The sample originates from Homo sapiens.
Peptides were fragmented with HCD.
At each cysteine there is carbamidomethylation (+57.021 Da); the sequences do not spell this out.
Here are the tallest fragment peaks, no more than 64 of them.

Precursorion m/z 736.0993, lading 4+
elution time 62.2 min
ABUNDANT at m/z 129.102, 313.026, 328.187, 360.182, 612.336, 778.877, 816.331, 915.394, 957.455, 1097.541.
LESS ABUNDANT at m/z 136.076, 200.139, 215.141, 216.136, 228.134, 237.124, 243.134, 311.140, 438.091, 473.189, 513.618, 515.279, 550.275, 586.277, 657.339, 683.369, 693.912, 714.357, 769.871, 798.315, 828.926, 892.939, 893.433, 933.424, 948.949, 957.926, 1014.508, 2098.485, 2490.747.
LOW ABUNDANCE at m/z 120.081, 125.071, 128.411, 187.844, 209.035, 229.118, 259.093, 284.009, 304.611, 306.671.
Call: IEDDLDDVIEEVEDSKPDTTAPPSSPK
Assignment confidence: secure, 99%
Lower-ranked matches: none close
PTMs: none; Formula: C124H197N29O53; Calculated monoisotopic mass: 2940.3612 Da; Mass error: +2.4 ppm; Matched intensity: 62%; Precursor neutral mass: 2940.368 Da; Residues the ladder does not order: I1-E2, E11-V12, D14-K16, P17-T20, P23-K27
Ion assignments: 129.102 y1-H2O | 215.141 a2 | 216.136 int(SK) | 229.118 int(DL) | 243.134 b2 | 259.093 int(EE) | 306.671 y6(2+) | 328.187 int(DVI) | 473.189 b4 | 515.279 y5 | 586.277 b5 | 612.336 y6 | 683.369 y7 | 714.357 y14(2+) | 769.871 y15-H2O(2+) | 778.877 y15(2+) | 798.315 b7-H2O | 816.331 b7 | 892.939 y17(2+) | 893.433 y17(2+) iso1 | 915.394 b8 | 948.949 y18-NH3(2+) | 957.455 y18(2+) | 1097.541 y11